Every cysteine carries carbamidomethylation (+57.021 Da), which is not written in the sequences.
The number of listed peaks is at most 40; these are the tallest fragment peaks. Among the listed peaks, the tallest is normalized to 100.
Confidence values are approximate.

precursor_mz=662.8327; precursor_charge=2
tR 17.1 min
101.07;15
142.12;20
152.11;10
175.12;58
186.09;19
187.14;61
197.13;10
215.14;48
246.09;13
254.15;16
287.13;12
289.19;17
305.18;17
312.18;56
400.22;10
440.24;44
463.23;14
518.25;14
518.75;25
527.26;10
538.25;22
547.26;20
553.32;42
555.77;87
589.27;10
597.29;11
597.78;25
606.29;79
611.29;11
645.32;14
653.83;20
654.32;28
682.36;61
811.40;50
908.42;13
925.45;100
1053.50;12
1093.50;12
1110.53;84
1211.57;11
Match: LTGQNEELQHR, probability 99%
Modified residues: none
Chemical formula: C54H89N19O20
Theoretical neutral mass: 1323.6531 Da
Precursor error: -1.7 ppm
Matched intensity: 89%
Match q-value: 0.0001
Protein match: Cell division coordinator CpoB (ybgF, A0A3G8M3X0)
Residues: 74-84
Observed mass: 1323.651 Da
Fragment matches: 175.12 y1, 312.18 y2, 440.24 y3, 553.32 y4, 682.36 y5, 811.40 y6, 925.45 y7, 463.23 y7 2+, 1053.50 y8, 527.26 y8 2+, 1110.53 y9, 555.77 y9 2+, 1211.57 y10, 606.29 y10 2+, 215.14 b2, 400.22 b4, 908.42 y7-NH3, 518.25 y8-H2O 2+, 518.75 y8-NH3 2+, 1093.50 y9-NH3, 547.26 y9-NH3 2+, 597.29 y10-H2O 2+, 597.78 y10-NH3 2+, 197.13 b2-H2O, 254.15 b3-H2O, 187.14 a2, 653.83 precursor-H2O 2+, 654.32 precursor-NH3 2+, 186.09 internal GQ, 287.13 internal TGQ, 101.07 Imm-Q

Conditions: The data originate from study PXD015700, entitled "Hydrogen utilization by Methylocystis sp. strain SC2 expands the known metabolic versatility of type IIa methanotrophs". Sample origin: Methylocystis hydrogenophila. Sample conditions: strain: SC2; material: cells. Protease for the digest: trypsin. Recorded on Q Exactive.